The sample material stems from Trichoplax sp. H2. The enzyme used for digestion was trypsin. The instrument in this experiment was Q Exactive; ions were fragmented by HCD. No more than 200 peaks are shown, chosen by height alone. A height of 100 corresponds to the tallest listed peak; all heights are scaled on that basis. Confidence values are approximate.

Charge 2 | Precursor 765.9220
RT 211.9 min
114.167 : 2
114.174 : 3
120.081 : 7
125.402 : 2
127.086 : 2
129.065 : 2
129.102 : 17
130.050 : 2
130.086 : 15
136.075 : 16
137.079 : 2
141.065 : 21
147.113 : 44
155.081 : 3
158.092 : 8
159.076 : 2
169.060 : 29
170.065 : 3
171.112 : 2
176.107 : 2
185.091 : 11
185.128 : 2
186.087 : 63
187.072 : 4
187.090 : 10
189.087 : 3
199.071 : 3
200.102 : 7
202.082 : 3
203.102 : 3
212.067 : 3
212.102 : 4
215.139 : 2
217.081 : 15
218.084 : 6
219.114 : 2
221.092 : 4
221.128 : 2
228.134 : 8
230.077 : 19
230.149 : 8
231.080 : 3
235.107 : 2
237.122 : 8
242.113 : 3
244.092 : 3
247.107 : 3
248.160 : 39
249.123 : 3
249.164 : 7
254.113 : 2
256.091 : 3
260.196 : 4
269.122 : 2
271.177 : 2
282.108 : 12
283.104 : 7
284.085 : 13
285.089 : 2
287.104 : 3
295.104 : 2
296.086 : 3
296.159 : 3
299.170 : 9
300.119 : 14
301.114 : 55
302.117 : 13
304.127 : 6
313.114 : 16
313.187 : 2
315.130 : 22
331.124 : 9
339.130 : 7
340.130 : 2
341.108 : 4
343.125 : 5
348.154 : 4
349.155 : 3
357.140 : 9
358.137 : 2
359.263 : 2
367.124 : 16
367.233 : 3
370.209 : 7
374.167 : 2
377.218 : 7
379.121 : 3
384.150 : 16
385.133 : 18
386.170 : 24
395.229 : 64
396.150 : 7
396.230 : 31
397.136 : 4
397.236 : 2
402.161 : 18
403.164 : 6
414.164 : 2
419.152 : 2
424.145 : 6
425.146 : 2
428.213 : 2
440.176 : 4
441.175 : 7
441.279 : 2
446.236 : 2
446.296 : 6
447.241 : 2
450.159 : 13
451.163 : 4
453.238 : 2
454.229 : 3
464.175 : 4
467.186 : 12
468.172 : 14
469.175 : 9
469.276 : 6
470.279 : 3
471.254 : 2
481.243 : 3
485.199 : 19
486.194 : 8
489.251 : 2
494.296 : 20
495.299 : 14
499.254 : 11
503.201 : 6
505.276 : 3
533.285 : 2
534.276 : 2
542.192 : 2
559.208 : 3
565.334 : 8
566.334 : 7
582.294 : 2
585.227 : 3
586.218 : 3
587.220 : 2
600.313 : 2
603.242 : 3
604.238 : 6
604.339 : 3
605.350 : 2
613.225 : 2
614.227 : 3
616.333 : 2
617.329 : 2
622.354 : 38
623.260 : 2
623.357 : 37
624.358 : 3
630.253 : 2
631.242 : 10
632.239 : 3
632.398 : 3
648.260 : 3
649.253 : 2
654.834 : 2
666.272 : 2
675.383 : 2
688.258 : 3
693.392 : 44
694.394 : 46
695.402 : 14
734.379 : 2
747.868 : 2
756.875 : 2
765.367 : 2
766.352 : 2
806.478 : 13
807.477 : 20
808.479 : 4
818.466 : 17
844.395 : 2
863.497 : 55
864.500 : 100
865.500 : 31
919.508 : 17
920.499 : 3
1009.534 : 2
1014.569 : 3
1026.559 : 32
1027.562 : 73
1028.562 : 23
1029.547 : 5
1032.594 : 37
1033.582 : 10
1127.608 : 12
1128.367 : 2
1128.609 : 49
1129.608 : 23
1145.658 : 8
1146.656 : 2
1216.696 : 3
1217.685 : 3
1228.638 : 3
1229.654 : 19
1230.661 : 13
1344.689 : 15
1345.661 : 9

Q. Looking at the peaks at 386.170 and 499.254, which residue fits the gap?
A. For a gap of 113.084, the match is leucine or isoleucine (L/I), with residue mass 113.084.

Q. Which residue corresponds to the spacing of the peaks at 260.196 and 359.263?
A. Peak-to-peak difference 99.067; matches valine (V), residue mass 99.068.

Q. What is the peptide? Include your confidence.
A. ADQAILTGESVSVLK (confidence 99%)

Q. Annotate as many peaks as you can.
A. 129.102 = y1-18, 130.086 = y1-17, 147.113 = y1, 159.076 = a2, 169.060 = b2-18, 170.065 = b2-18 M+1, 187.072 = b2, 260.196 = y2, 315.130 = b3, 359.263 = y3, 386.170 = b4, 446.296 = y4, 471.254 = a5, 481.243 = b5-18, 499.254 = b5, 632.398 = y6, 818.466 = y8, 919.508 = y9, 1014.569 = y10-18, 1032.594 = y10, 1145.658 = y11, 1146.656 = y11 M+1, 1216.696 = y12

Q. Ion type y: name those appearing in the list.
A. y1, y2, y3, y4, y6, y8, y9, y10, y11 and y12.

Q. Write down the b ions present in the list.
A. b2, b3, b4 and b5.

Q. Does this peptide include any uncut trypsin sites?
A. No missed sites.

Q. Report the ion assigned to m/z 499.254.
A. The ion at m/z 499.254 is b5, corresponding to the first 5 residues (ADQAI), charge 1+.